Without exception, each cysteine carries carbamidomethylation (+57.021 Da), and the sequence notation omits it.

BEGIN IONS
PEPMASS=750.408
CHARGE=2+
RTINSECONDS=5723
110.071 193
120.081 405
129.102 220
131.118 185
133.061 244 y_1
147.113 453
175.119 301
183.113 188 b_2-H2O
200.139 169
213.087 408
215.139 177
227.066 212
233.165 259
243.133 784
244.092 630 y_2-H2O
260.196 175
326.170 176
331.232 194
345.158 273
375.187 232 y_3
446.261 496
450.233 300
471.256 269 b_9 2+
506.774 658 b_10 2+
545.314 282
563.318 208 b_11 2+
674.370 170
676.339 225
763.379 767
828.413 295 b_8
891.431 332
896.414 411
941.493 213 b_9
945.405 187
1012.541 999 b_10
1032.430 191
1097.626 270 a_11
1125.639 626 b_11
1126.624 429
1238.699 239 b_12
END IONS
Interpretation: ISDRTPSALAILEN
ID confidence: 0.85
Chemical formula: C64H110N18O23
Monoisotopic mass: 1498.7991 Da
Backbone bonds with an ion: 6 of 13
Protein match: Fructose-bisphosphate aldolase C (Aldoc, P05063)
Protein's organism: Mus musculus
Neutral mass: 1498.801 Da
Specificity: one end was not made by the enzyme
Residues whose order the peaks leave open: I1-A8

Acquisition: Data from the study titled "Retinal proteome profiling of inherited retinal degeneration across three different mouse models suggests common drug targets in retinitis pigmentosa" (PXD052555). The sample analysed here came from Mus musculus. Retinal proteomes of inherited retinal degeneration mouse models were compared with age- and sex-matched wild-type mice to find shared disease pathways and possible drug targets in retinitis pigmentosa. This set holds the rd10 cohort reared in darkness to postnatal day 28, then moved to cyclic light and sampled at postnatal day 38, with 6 rd10 and 6 wild-type retinas analysed by data-dependent acquisition. Sample details: material: retina; genotype: Pde6b rd10 homozygous; health: retinitis pigmentosa model; time: postnatal day 38; setting: dark rearing to postnatal day 28, then cyclic light rearing for 9 days; sex: female. For digestion, trypsin was used. Spectra were recorded on Q Exactive using HCD fragmentation.